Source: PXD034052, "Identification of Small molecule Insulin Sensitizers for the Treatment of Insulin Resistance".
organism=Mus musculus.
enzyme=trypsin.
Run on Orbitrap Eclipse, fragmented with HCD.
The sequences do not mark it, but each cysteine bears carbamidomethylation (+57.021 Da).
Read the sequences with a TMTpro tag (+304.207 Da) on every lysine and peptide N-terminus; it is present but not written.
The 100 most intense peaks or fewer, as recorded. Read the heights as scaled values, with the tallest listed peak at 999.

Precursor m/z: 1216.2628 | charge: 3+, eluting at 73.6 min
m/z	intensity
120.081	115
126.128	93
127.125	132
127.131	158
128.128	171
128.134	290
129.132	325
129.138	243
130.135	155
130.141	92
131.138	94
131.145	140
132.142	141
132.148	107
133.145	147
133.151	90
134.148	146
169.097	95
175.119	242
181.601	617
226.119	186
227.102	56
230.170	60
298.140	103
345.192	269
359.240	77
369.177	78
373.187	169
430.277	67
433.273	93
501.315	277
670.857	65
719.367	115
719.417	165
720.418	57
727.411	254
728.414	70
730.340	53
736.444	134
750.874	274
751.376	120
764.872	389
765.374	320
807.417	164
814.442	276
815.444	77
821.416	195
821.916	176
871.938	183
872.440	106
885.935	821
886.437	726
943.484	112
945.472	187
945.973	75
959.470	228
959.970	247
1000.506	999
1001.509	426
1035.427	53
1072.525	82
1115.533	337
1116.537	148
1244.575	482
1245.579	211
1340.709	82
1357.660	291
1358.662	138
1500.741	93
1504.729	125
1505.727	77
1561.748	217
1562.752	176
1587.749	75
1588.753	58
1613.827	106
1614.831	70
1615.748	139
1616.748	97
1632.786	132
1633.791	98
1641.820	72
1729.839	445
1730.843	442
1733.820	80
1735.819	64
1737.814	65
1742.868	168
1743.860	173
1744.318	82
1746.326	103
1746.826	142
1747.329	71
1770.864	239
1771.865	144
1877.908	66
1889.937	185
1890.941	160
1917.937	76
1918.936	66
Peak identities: 120.08 imm F; 126.13 tag reporter; 127.13 tag reporter; 127.13 tag reporter; 128.13 tag reporter; 128.13 tag reporter; 129.13 tag reporter; 129.14 tag reporter; 130.14 tag reporter; 130.14 tag reporter; 131.14 tag reporter; 131.15 tag reporter; 132.14 tag reporter; 132.15 tag reporter; 133.15 tag reporter; 133.15 tag reporter; 134.15 tag reporter; 169.10 PA internal; 175.12 y1; 226.12 PAG internal; 227.10 PE internal; 298.14 PEA internal; 359.24 y3; 369.18 PEAA internal; 373.19 FPAG internal; 430.28 y4; 433.27 b1; 501.32 y5; 719.42 b3-NH3; 720.42 b3-NH3 13C; 727.41 y7; 728.41 y7 13C; 736.44 b3; 764.87 b10++; 765.37 b10++ 13C; 814.44 y8; 815.44 y8 13C; 821.42 b11++; 821.92 b11++ 13C; 885.94 b12++; 886.44 b12++ 13C; 943.48 y9; 959.47 b13++; 959.97 b13++ 13C; 1000.51 y10; 1001.51 y10 13C; 1115.53 y11; 1116.54 y11 13C; 1244.58 y12; 1245.58 y12 13C; 1357.66 y13; 1358.66 y13 13C; 1504.73 y14; 1505.73 y14 13C; 1561.75 y15; 1562.75 y15 13C; 1613.83 a11; 1614.83 a11 13C; 1615.75 y16-NH3; 1616.75 y16-NH3 13C; 1632.79 y16; 1633.79 y16 13C; 1641.82 b11; 1729.84 y17; 1730.84 y17 13C; 1742.87 a12; 1743.86 a12 13C; 1770.86 b12; 1771.87 b12 13C; 1889.94 a13; 1890.94 a13 13C; 1917.94 b13; 1918.94 b13 13C
Interpretation: QFRPPMGSYCLEFPAGFIEDGESPEAAALR
P(correct): 99%
PTMs: only the fixed ones
Monoisotopic mass: 3645.7557 Da
Share of listed intensity explained: 81%
Cleavages seen: 20 of 29
Protein: ADP-sugar pyrophosphatase (Nudt5, Q9JKX6)
Location: 81-110
Observed mass: 3645.767 Da
Residues whose order the peaks leave open: F2-R3, P4-C10, P24-E25, A28-L29